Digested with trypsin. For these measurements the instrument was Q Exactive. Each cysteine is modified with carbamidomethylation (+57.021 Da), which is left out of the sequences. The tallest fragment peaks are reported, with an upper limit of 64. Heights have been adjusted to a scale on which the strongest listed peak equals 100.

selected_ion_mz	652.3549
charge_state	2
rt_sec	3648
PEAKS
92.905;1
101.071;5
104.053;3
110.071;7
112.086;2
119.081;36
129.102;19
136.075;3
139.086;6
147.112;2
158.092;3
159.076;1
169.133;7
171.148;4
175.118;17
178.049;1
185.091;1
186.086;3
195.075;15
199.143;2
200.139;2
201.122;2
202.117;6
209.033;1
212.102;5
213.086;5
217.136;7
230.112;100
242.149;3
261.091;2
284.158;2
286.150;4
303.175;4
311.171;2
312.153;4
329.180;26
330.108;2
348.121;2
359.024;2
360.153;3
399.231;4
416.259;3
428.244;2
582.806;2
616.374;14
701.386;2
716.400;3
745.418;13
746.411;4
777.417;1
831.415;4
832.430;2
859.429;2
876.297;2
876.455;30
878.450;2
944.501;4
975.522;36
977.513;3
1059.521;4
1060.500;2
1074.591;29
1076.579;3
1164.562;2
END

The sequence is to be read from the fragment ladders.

Taking the precursor at m/z 652.3549 with its charge of 2+, we get a neutral mass of 1302.695 Da.

The y-ion series, read from the C-terminus, with a start of 19.018 (water plus a proton):
y1 175.118: +156.100 = R
y2 303.175: +128.057 = Q
y3 416.259: +113.084 = L/I
y5 616.374: +200.115 = possibly L/I + S, or T + V (order not shown)
y6 745.418: +129.044 = E
y7 876.455: +131.037 = M
y8 975.522: +99.067 = V
y9 1074.591: +99.069 = V
Interval from the last y ion to the full peptide (MH+): 229.11 = possibly Q + T (order not shown)

Reading from the N-terminal end, the b series starts at a proton (1.007):
b2 230.112: +229.105 = possibly Q + T (order not shown)
b3 329.180: +99.068 = V
b4 428.244: +99.064 = V

The steps fix <gap 229.105>VVME<gap 200.115>LQR, where a mass stands for residues that they leave open. I and L are not distinguished.

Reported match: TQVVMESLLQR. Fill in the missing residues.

The gap of 229.105 is TQ, calculated 229.106.
The gap of 200.115 is SL, calculated 200.116.
Peptide mass: 1302.697 Da (calculated).

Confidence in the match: 99%
Interpreted peaks:
mz,ion
230.112,b2
975.522,y8
876.455,y7
1074.591,y9
329.180,b3
175.118,y1
616.374,y5
745.418,y6
202.117,a2
213.086,b2-NH3
212.102,b2-H2O
101.071,Imm-Q
312.153,b3-NH3
286.150,y2-NH3
303.175,y2
171.148,internal VV-CO
399.231,y3-NH3
416.259,y3
104.053,Imm-M
242.149,internal LQ
158.092,y1-NH3
261.091,internal ME
348.121,internal MES
199.143,internal VV
428.244,b4
311.171,b3-H2O
201.122,internal SL
859.429,y7-NH3
330.108,internal MES-H2O
112.086,Imm-R-NH3